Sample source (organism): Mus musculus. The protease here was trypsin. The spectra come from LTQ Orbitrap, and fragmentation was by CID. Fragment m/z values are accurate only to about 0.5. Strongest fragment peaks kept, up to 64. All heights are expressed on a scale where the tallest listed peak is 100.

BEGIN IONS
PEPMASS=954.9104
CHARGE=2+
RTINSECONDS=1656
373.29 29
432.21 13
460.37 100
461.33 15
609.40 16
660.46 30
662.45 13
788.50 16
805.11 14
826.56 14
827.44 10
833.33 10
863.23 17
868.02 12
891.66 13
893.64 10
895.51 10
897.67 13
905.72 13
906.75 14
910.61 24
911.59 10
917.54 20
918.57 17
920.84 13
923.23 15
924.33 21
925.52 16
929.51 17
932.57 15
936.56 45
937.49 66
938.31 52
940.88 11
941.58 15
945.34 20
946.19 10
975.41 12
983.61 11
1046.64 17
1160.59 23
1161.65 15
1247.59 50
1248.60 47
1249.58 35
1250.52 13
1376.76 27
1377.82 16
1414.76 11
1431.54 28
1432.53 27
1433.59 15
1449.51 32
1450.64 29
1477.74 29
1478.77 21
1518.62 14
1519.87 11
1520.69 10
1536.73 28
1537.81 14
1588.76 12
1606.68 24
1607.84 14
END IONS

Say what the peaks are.
373.29 [y(3)]; 460.37 [y(4)]; 660.46 [y(6)]; 788.50 [y(7)]; 917.54 [y(8)]; 1046.64 [y(9)]; 1160.59 [y(10)]; 1247.59 [y(11)]; 1376.76 [y(12)]; 1477.74 [y(13)]; 1606.68 [y(14)]; 868.02 [y(15)^2]; 432.21 [b(3)]; 662.45 [b(5)]; 1449.51 [b(12)]; 1536.73 [b(13)]; 1588.76 [y(14)-H2O]; 975.41 [b(8)-NH3]; 1518.62 [b(13)-H2O]; 461.33 [y(4) isotope]; 1161.65 [y(10) isotope]; 1248.60 [y(11) isotope]; 1377.82 [y(12) isotope]; 1450.64 [b(12) isotope]; 1478.77 [y(13) isotope]; 1537.81 [b(13) isotope]; 1607.84 [y(14) isotope]

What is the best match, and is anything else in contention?
C(pam)QETESNEEQSISPEK
ID confidence: 90%
Other contenders: nothing close

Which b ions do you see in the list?
b3, b5, b12 and b13.

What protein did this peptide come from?
A-kinase anchor protein 12 (Akap12, Q9WTQ5), residues 1280 to 1295.

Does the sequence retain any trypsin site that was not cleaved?
The peptide contains none.

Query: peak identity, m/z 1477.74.
That peak, m/z 1477.74, is y(13): the last 13 residues (TESNEEQSISPEK), charge 1+.